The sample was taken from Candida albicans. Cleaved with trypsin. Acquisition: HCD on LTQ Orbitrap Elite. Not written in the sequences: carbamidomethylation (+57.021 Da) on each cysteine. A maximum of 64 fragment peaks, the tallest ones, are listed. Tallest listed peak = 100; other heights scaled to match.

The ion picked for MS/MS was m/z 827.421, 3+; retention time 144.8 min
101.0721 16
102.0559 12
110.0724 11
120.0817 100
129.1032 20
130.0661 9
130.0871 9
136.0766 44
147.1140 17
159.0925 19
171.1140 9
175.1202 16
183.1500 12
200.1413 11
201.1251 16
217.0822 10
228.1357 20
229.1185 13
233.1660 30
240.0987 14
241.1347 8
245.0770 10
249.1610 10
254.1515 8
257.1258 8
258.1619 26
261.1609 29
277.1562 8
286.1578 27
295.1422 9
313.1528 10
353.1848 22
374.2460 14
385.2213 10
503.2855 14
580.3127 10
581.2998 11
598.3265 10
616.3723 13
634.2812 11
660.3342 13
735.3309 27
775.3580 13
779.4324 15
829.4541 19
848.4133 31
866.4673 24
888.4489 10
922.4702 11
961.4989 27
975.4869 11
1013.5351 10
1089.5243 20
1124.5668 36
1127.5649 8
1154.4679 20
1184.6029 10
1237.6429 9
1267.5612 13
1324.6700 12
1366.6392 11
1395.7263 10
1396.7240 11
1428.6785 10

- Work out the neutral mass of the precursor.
  That works out to 2479.241 Da: (m/z − 1.00728) × 3.

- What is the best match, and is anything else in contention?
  {"QQLLDLNGGIDEGNFSYLENLK": 0.99}

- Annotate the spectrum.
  [(147.1140, "y1"), (374.2460, "y3"), (503.2855, "y4"), (616.3723, "y5"), (779.4324, "y6"), (866.4673, "y7"), (1013.5351, "y8"), (1127.5649, "y9"), (1184.6029, "y10"), (1428.6785, "y12"), (257.1258, "b2"), (598.3265, "b5"), (129.1032, "y1-H2O"), (130.0871, "y1-NH3"), (240.0987, "b2-NH3"), (353.1848, "b3-NH3"), (580.3127, "b5-H2O"), (581.2998, "b5-NH3"), (922.4702, "b9-NH3"), (101.0721, "a1"), (228.1357, "internal GGI"), (102.0559, "Imm-E"), (120.0817, "Imm-F"), (136.0766, "Imm-Y")]
Probably co-isolated: ESFDLTGLLPSQVNSLDEQVER, charge 3, m/z 826.08; its peaks: y1 175.1202, b2 217.0822, y5 660.3342, y6 775.3580, y7 888.4489, y8 975.4869, y9 1089.5243